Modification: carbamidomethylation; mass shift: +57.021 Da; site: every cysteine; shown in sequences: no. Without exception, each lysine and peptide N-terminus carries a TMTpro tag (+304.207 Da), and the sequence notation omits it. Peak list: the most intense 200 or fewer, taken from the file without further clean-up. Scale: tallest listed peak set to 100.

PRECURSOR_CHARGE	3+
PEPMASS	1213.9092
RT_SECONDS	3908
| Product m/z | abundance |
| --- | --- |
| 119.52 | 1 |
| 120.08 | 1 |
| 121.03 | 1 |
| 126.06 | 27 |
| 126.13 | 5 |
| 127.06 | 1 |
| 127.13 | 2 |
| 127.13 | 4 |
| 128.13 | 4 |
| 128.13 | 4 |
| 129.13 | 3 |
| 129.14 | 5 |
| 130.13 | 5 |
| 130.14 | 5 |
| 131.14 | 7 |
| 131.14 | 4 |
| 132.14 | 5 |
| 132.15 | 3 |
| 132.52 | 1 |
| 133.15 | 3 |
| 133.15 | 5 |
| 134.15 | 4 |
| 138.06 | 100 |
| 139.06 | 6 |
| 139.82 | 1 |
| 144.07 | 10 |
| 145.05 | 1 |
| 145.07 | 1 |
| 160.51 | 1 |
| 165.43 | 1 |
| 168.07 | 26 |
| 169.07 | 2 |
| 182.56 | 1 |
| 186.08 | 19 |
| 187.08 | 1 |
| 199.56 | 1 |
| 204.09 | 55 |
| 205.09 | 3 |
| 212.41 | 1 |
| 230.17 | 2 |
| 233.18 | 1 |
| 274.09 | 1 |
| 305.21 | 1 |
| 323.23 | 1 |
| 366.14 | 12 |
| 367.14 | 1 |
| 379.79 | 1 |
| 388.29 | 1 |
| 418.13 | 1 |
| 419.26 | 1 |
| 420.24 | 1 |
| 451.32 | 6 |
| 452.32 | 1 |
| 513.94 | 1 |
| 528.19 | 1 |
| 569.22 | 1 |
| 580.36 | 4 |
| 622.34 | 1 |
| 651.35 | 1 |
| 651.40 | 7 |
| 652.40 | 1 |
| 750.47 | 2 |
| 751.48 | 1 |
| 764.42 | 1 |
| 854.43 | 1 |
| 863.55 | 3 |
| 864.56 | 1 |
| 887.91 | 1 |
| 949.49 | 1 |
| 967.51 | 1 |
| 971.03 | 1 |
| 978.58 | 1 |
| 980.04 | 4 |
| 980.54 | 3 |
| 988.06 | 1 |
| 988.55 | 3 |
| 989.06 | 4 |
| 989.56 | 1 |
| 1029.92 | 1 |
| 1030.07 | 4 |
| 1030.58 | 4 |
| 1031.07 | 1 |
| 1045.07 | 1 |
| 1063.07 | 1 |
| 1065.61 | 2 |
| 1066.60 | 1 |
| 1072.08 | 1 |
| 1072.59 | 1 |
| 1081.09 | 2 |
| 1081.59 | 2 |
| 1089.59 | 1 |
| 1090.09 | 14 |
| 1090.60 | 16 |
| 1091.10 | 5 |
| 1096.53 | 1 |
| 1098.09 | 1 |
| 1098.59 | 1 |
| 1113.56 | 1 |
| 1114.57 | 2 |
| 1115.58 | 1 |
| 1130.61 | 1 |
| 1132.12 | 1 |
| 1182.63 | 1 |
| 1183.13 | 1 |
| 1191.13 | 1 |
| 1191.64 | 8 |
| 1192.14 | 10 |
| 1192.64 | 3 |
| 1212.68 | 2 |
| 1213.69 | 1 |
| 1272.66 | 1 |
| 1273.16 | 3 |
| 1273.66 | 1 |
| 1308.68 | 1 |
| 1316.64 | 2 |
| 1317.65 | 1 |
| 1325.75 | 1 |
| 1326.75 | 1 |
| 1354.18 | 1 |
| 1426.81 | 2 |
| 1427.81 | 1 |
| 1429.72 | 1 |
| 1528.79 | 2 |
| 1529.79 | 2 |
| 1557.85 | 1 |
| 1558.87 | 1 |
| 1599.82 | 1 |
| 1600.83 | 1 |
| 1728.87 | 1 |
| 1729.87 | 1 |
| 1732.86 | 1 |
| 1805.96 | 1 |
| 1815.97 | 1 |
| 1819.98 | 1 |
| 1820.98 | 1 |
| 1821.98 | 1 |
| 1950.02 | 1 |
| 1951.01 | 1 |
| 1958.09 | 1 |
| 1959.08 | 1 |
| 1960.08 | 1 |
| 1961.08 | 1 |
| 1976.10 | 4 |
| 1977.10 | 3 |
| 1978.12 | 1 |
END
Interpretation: N(+1663.61)MTLFSDLVAEK
Reliability: fairly high, 90%
Mods: an N-glycan of composition HexNAc5Hex4 on N1
Chemical formula: C140[13C]14H253N21[15N]4O71S
Calculated mass: 3638.7027 Da
Precursor mass error: +0.8 ppm
Matched intensity: 80%
Cleavages seen: 8 of 11
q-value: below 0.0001
Protein match: Collagen alpha-2(VI) chain (COL6A2, P12110)
Residues: 785-796
Observed mass: 3638.706 Da
Ions assigned:
reporter ion 126.13
reporter ion 127.13
reporter ion 127.13
reporter ion 128.13
reporter ion 128.13
reporter ion 129.13
reporter ion 129.14
reporter ion 130.13
reporter ion 130.14
reporter ion 131.14
reporter ion 131.14
reporter ion 132.14
reporter ion 132.15
reporter ion 133.15
reporter ion 133.15
reporter ion 134.15
HexNAc fragment 138.06
HexNAc fragment iso1 139.06
HexNAc fragment 144.07
HexNAc fragment iso1 145.07
HexNAc-2H2O 168.07
HexNAc-2H2O iso1 169.07
HexNAc-H2O 186.08
HexNAc-H2O iso1 187.08
HexNAc 204.09
HexNAc iso1 205.09
cleaved tag 305.21
HexHexNAc 366.14
HexHexNAc iso1 367.14
y1 451.32
y1 iso1 452.32
y2 580.36
y3 651.40
y3 iso1 652.40
y4 750.47
y4 iso1 751.48
y5 863.55
y5 iso1 864.56
y6 978.58
Y0++ 988.55
Y0++ iso1 989.06
Y0++ iso2 989.56
y7 1065.61
Y1++ 1090.09
Y1++ iso1 1090.60
Y1++ iso2 1091.10
b7 1113.56
Y2++ 1191.64
Y2++ iso1 1192.14
Y2++ iso2 1192.64
Y3++ 1272.66
Y3++ iso1 1273.16
Y3++ iso2 1273.66
y10 1426.81
y10 iso1 1427.81
Y0 1976.10
Y0 iso1 1977.10
Y0 iso2 1978.12

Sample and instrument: Sample: Homo sapiens. The sample: material: aortic valve leaflet; extract: guanidine HCl extract, glycopeptide enriched (HILIC-Z); multiplexed groups: control valve, noncalcified and calcified regions of diseased valve, pooled reference. Enzymatic digestion was performed using trypsin. Instrument and fragmentation method: Orbitrap Ascend, HCD.